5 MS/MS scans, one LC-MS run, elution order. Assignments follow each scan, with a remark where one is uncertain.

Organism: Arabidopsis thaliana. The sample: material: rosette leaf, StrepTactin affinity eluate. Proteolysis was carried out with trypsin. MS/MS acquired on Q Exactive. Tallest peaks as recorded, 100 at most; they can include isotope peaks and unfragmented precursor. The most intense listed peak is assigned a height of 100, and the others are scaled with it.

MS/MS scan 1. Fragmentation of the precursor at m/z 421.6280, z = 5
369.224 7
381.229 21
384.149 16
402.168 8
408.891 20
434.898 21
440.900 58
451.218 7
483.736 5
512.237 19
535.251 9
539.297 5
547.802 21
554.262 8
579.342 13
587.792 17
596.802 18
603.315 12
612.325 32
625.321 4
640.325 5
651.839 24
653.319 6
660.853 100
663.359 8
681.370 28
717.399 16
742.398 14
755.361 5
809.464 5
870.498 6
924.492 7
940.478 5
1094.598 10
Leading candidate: EGQSIGVIPEGIDKN[Deamidated]GKPHK
Confidence: 85%
Peaks accounted for: 381.229: y3, 681.370: y6, 809.464: y7, 924.492: y8, 1094.598: y10, 547.802: y10^2, 612.325: y11^2, 660.853: y12^2, 440.900: y12^3, 717.399: y13^2, 402.168: b4, 539.297: y10-NH3^2, 603.315: y11-H2O^2, 651.839: y12-H2O^2, 384.149: b4-H2O, 554.262: b6-H2O, 653.319: b7-H2O, 512.237: internal-PEGID

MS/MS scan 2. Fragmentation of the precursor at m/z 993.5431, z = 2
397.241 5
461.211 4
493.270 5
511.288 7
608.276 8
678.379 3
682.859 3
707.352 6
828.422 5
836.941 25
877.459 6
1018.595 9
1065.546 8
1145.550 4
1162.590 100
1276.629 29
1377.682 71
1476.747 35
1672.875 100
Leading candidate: SLIPVVTNPSTGLVFGNN[Deamidated]R
Confidence: 55%
Other possibilities: SLIPVVTNPSTGLVFGN[Deamidated]NR, 45%
Peaks accounted for for the first candidate: 461.211: y4, 608.276: y5, 707.352: y6, 877.459: y8, 1065.546: y10, 1162.590: y11, 1276.629: y12, 1377.682: y13, 1476.747: y14, 1672.875: y16, 836.941: y16^2, 1145.550: y11-NH3, 828.422: y16-NH3^2, 511.288: internal-PVVTN

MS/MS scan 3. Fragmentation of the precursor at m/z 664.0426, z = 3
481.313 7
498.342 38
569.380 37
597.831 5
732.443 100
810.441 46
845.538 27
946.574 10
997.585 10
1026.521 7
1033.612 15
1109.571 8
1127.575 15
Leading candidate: PLIVTGNDFSTLYAPLIR
Confidence: 90%
Peaks accounted for: 498.342: y4, 569.380: y5, 732.443: y6, 946.574: y8, 1033.612: y9, 810.441: b8, 481.313: y4-NH3, 1127.575: b11-H2O

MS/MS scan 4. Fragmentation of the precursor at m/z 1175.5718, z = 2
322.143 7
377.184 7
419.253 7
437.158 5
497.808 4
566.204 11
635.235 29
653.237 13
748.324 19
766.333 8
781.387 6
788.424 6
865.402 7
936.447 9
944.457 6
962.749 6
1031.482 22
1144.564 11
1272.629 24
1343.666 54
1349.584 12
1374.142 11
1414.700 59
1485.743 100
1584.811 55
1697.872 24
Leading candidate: [Carbamidomethyl]-YTDESLVAAAQLSYQYISDR
Confidence: 65%
Peaks accounted for: 377.184: y3, 781.387: y6, 944.457: y7, 1031.482: y8, 1144.564: y9, 1272.629: y10, 1343.666: y11, 1414.700: y12, 1485.743: y13, 1584.811: y14, 1697.872: y15, 322.143: b2, 437.158: b3, 566.204: b4, 653.237: b5, 766.333: b6, 865.402: b7, 936.447: b8, 635.235: b5-H2O, 748.324: b6-H2O

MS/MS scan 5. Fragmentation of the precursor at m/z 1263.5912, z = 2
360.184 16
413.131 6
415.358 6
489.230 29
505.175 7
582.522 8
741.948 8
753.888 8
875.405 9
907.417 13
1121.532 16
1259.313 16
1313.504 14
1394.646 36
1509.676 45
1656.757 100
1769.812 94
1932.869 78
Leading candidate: YFSPVYLFDEGSTISW[Dioxidation]IPC[Carbamidomethyl]GR
Confidence: 40%
Peaks accounted for: 489.230: y4, 907.417: y7, 1121.532: y9, 1394.646: y12, 1509.676: y13, 1656.757: y14, 1769.812: y15, 1932.869: y16